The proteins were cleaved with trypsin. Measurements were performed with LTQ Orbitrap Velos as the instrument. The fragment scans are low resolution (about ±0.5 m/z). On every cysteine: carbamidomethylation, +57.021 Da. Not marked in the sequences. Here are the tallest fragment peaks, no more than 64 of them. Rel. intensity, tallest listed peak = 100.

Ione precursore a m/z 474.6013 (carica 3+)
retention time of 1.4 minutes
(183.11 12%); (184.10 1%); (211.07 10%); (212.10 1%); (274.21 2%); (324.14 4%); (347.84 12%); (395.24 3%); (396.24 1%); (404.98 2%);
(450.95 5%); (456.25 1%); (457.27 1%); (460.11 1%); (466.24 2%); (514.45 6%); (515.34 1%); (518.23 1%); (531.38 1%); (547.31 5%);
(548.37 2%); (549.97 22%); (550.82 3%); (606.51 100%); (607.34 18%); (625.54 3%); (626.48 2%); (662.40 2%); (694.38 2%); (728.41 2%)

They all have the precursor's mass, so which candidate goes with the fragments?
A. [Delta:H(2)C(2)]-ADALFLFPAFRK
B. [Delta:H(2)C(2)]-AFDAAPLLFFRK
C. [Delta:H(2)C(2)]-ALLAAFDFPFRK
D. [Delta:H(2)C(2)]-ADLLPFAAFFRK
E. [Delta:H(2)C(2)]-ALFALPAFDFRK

C. The b and y ions that match come to 1 for A, 2 for B, 14 for C, 2 for D and 3 for E.

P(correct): 85%
Fragment assignments: 547.31 y4; 274.21 y4++; 347.84 y5++; 514.45 y8++; 549.97 y9++; 606.51 y10++; 211.07 b2; 324.14 b3; 395.24 b4; 728.41 b7; 183.11 a2; 396.24 b4 isotope; 548.37 y4 isotope